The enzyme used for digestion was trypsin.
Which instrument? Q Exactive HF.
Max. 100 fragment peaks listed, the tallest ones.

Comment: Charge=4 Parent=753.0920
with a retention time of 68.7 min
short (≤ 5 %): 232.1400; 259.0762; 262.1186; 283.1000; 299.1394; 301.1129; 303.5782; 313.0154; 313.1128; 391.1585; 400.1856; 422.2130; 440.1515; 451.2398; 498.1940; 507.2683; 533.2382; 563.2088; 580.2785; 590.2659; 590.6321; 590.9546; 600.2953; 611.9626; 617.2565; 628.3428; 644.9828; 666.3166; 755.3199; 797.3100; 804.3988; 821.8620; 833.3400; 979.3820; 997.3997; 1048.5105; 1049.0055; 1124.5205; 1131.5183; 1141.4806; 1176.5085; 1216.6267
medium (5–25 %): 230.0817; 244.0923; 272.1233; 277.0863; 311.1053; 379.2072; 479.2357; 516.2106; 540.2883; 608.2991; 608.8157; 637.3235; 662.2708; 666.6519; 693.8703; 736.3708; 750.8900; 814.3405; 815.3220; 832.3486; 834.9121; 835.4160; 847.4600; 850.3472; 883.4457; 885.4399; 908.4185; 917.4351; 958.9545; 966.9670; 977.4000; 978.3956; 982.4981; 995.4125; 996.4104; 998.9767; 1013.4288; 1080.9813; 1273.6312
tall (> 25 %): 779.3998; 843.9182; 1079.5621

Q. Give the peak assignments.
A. y2 at 232.14; y3 at 379.21; y4 at 507.27; y6 at 736.37; y7 at 883.45; y8 at 982.50; y9 at 1079.56; y9^2 at 540.29; y10 at 1216.63; y10^2 at 608.82; y11 at 1273.63; y11^2 at 637.32; y12^2 at 693.87; y13^2 at 750.89; y14^2 at 779.40; y15^2 at 843.92; y16^2 at 917.44; y16^3 at 611.96; y17^2 at 998.98; y17^3 at 666.32; b3 at 272.12; b5 at 533.24; b6 at 662.27; b8 at 850.35; b9 at 1013.43; y10-17^2 at 600.30; y15-18^2 at 834.91; y15-17^2 at 835.42; y16-64^2 at 885.44; y16-18^2 at 908.42; y17-64^2 at 966.97; b5-17 at 516.21; b8-18 at 832.35; b8-17 at 833.34; b9-18 at 995.41; b9-17 at 996.41; internal NE at 244.09; internal M(ox)E-18 at 259.08; internal FN at 262.12; internal M(ox)E at 277.09; internal EGN at 301.11; internal YM(ox) at 311.11; internal FNE at 391.16; internal NLGH at 422.21; internal YM(ox)E at 440.15; y17^3 iso1 at 666.65

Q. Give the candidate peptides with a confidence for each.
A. VGDFNESTYYM(ox)EGNLGHPVFQTQFGR [firm]

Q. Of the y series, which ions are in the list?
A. y2, y3, y4, y6, y7, y8, y9, y10, y11, y12, y13, y14, y15, y16 and y17.

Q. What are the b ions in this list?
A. b3, b5, b6, b8 and b9.